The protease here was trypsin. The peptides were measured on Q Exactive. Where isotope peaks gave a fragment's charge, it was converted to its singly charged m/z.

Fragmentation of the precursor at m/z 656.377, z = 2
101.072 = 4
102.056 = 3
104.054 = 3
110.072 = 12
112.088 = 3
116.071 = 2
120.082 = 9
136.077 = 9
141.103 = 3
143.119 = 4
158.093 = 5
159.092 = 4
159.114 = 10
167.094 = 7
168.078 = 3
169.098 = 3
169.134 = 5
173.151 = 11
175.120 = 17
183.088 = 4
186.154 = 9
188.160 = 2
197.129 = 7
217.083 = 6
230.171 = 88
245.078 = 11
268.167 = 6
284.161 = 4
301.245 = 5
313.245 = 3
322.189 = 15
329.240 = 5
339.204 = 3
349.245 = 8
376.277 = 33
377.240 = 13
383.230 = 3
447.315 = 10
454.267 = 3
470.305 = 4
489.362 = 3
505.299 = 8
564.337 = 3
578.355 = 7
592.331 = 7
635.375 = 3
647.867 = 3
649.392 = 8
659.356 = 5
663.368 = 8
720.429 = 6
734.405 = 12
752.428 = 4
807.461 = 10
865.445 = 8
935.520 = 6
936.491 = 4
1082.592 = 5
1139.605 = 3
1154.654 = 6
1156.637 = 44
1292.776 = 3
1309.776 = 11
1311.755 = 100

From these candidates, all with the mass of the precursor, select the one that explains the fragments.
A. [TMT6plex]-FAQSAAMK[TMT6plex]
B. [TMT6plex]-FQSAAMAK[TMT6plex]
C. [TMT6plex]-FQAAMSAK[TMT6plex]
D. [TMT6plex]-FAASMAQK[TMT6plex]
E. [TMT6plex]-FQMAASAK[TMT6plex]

Pick B, [TMT6plex]-FQSAAMAK[TMT6plex]. Matched b and y ions: 8 for A, 14 for B, 8 for C, 4 for D and 8 for E.

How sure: 0.99
What each peak is: 376.277 -> y1, 447.315 -> y2, 578.355 -> y3, 649.392 -> y4, 720.429 -> y5, 807.461 -> y6, 935.520 -> y7, 377.240 -> b1, 505.299 -> b2, 592.331 -> b3, 663.368 -> b4, 734.405 -> b5, 865.445 -> b6, 936.491 -> b7, 349.245 -> a1, 564.337 -> a3, 635.375 -> a4, 647.867 -> precursor-NH3^2+, 1311.755 -> precursor, 101.072 -> imm(Q), 104.054 -> imm(M), 120.082 -> imm(F), 230.171 -> whole tag